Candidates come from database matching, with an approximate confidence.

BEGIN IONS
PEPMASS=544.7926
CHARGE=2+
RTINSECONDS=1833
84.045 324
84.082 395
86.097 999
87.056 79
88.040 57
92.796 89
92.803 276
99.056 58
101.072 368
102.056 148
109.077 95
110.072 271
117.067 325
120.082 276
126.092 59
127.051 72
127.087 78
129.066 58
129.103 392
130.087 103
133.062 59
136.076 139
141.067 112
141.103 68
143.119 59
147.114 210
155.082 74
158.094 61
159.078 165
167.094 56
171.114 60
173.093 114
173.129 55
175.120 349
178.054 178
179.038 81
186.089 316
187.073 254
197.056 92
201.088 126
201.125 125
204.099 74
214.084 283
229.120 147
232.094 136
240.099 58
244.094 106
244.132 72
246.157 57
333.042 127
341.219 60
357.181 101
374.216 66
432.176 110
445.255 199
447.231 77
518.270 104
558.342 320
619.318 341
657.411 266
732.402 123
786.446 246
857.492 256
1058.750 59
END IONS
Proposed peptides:
  [Carbamidomethyl]-SSAEVIAQAR: 70%
Measured neutral mass: 1087.571 Da
Peak labels:
175.120 y1
246.157 y2
374.216 y3
445.255 y4
558.342 y5
657.411 y6
786.446 y7
857.492 y8
232.094 b2
432.176 b4
158.094 y1-NH3
214.084 b2-H2O
117.067 a1
204.099 a2
84.045 imm. E-H2O
86.097 imm. L/I
101.072 imm. Q
102.056 imm. E

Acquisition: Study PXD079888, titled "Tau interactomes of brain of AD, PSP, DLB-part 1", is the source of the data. Sample from Homo sapiens. Sample conditions: material: postmortem brain; clinical group: progressive supranuclear palsy; treatment: pull-down with T18 anti-misfolded tau antibody. Enzyme: trypsin. The instrument in this experiment was Q Exactive; ions were fragmented by HCD.